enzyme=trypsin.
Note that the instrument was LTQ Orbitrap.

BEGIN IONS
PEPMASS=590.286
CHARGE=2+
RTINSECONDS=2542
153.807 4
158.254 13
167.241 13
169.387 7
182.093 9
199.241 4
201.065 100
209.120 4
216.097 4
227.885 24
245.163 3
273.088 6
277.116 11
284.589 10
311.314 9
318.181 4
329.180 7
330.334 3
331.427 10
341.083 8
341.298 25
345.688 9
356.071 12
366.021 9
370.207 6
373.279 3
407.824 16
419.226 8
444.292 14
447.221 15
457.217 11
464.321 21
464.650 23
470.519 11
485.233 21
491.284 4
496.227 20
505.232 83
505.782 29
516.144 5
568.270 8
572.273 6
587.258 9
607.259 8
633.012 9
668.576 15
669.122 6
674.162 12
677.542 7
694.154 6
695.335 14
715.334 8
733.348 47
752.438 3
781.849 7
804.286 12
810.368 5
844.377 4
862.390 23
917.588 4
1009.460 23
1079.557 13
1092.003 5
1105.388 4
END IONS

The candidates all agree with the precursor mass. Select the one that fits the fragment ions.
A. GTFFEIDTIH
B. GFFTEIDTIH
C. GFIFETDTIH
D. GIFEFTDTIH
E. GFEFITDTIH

GIFEFTDTIH (D). How many b and y ions does each candidate match? 4 for A, 4 for B, 7 for C, 10 for D and 4 for E.

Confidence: high, 99%
Ions assigned:
| m/z | ion |
|---|---|
| 318.181 | b_3 |
| 370.207 | y_3 |
| 419.226 | a_4 |
| 447.221 | b_4 |
| 485.233 | y_4 |
| 496.227 | y_8-H2O++ |
| 505.232 | y_8++ |
| 568.270 | y_5-H2O |
| 695.335 | b_6 |
| 715.334 | y_6-H2O |
| 733.348 | y_6 |
| 810.368 | b_7 |
| 844.377 | y_7-H2O |
| 862.390 | y_7 |
| 1009.460 | y_8 |